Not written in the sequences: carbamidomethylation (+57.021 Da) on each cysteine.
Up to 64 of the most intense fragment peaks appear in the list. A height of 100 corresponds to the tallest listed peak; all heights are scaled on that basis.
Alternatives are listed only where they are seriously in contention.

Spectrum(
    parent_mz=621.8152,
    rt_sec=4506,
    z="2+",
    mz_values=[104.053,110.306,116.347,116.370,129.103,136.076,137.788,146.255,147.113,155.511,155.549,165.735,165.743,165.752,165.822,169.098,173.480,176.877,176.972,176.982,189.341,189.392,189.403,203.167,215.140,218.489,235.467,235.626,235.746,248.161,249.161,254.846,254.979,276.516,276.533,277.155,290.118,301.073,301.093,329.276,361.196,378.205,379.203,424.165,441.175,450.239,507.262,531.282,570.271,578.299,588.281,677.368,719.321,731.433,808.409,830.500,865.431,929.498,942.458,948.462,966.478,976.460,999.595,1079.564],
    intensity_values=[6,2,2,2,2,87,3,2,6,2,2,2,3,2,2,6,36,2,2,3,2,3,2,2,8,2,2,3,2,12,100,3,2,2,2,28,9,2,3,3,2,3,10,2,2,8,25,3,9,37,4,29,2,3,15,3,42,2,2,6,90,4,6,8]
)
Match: YLTGMVAGAMTK
P(correct): 99%
Calculated mass: 1241.6148 Da; Share of listed intensity explained: 78%; Bonds covered: 11 of 11; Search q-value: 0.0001; Species: Nitratidesulfovibrio vulgaris; Precursor neutral mass: 1241.616 Da; Residues the ladder does not order: none
Fragment assignments: 104.053 [M immonium], 129.103 [y1-H2O], 136.076 [Y immonium], 147.113 [y1], 215.140 [int LT], 248.161 [y2], 249.161 [a2], 277.155 [b2], 290.118 [int TGM], 361.196 [y3-H2O], 378.205 [b3], 379.203 [y3], 450.239 [y4], 507.262 [y5], 531.282 [y11-H2O++], 578.299 [y6], 677.368 [y7], 808.409 [y8], 865.431 [y9], 948.462 [y10-H2O], 966.478 [y10], 1079.564 [y11]

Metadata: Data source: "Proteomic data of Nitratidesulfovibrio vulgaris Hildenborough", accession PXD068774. This sample is of Nitratidesulfovibrio vulgaris str. Hildenborough origin. Experimental condition: strain: Hildenborough DSM 644; material: whole cell pellet; treatment: no sulfamethoxazole; dose: 0 µM; medium: hydrogen, acetate, sulfate; time: day 31, late stationary phase; extract: tryptic digest of crude extract. The protease here was trypsin. Fragmentation: HCD; instrument: Orbitrap Fusion.